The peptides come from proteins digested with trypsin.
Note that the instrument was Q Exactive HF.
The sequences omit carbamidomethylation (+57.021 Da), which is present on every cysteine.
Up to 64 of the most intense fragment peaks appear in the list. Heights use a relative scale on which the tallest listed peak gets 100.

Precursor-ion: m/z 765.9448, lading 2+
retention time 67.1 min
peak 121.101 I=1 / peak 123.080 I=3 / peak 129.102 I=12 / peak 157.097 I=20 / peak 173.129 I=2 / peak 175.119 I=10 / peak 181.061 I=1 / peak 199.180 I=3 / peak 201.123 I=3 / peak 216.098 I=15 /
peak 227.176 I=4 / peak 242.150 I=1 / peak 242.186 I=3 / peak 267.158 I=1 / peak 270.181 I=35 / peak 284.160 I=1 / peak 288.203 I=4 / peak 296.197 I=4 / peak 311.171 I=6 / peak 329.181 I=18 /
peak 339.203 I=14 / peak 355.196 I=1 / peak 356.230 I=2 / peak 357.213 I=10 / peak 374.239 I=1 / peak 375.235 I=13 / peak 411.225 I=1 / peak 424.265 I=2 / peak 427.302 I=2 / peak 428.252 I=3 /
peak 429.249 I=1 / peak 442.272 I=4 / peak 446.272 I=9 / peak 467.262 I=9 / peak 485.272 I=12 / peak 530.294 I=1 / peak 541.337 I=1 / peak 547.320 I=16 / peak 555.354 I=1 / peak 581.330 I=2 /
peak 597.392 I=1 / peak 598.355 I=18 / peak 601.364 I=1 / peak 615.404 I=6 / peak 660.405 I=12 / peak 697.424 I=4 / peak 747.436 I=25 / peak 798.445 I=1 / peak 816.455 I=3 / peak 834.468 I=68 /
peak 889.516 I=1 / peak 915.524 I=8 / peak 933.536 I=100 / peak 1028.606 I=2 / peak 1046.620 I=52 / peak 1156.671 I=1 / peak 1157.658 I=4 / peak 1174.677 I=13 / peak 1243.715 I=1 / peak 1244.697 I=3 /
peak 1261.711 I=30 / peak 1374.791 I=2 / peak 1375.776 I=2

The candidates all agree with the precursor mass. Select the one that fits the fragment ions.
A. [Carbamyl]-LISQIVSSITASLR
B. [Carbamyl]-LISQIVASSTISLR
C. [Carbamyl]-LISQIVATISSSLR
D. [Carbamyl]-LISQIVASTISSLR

Choose A, [Carbamyl]-LISQIVSSITASLR.

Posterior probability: 85%
Peaks accounted for:
  129.102 a1
  157.097 b1
  173.129 IS-CO internal
  175.119 y1
  201.123 IS internal
  216.098 SQ internal
  242.150 QI internal
  242.186 a2
  270.181 b2
  288.203 y2
  311.171 ISQ-H2O internal
  329.181 ISQ internal
  339.203 b3-H2O
  357.213 b3
  375.235 y3
  428.252 SQIV internal
  429.249 y4-NH3
  446.272 y4
  467.262 b4-H2O
  485.272 b4
  530.294 y5-NH3
  547.320 y5
  581.330 b5-NH3
  598.355 b5
  660.405 y6
  697.424 b6
  747.436 y7
  816.455 y8-H2O
  834.468 y8
  915.524 y9-H2O
  933.536 y9
  1028.606 y10-H2O
  1046.620 y10
  1157.658 y11-NH3
  1174.677 y11
  1261.711 y12
  1374.791 y13